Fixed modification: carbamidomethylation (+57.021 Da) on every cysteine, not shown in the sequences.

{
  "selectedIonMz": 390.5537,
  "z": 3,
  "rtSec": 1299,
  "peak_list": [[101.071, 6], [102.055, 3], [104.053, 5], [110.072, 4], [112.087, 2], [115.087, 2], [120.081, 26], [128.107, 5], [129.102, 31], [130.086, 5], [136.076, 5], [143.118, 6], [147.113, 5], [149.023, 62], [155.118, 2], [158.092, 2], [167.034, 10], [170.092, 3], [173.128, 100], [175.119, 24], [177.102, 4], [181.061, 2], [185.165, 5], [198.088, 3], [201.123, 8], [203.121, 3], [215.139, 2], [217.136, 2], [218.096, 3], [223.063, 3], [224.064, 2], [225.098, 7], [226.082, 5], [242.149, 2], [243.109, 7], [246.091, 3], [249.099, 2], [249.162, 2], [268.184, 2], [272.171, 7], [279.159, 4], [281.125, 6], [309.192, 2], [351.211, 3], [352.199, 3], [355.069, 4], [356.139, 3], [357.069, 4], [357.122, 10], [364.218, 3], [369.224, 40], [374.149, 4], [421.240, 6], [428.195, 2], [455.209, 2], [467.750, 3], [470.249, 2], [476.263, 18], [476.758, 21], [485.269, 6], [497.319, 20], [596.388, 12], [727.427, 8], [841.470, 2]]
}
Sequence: SLQNMVKPPR
Confidence: 99%
Competing matches: nothing close
Modifications: none
Molecular formula: C50H88N16O14S
Monoisotopic mass: 1168.6387 Da
Share of listed intensity explained: 53%
Backbone bonds with an ion: 8 of 9
Residues the ladder does not order: S1-L2
Fragment annotation:
m/z 173.128: a2
m/z 369.224: y3
m/z 175.119: y1
m/z 476.758: y8-NH3++
m/z 497.319: y4
m/z 596.388: y5
m/z 727.427: y6
m/z 201.123: b2
m/z 272.171: y2
m/z 243.109: int(QN)
m/z 421.240: y7++
m/z 485.269: y8++
m/z 101.071: Q immonium
m/z 104.053: M immonium
m/z 374.149: int(QNM)
m/z 352.199: y3-NH3
m/z 246.091: int(NM)
m/z 364.218: y6++
m/z 351.211: y3-H2O
m/z 218.096: int(NM-CO)
m/z 249.162: y4++
m/z 242.149: int(LQ)
m/z 841.470: y7
m/z 158.092: y1-NH3
m/z 112.087: R-NH3 immonium

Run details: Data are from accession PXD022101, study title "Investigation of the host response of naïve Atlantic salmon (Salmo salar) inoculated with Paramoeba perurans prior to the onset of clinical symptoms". The biological material was derived from Salmo salar. The proteins had been digested by trypsin. Precursors were fragmented using HCD; instrument: Q Exactive.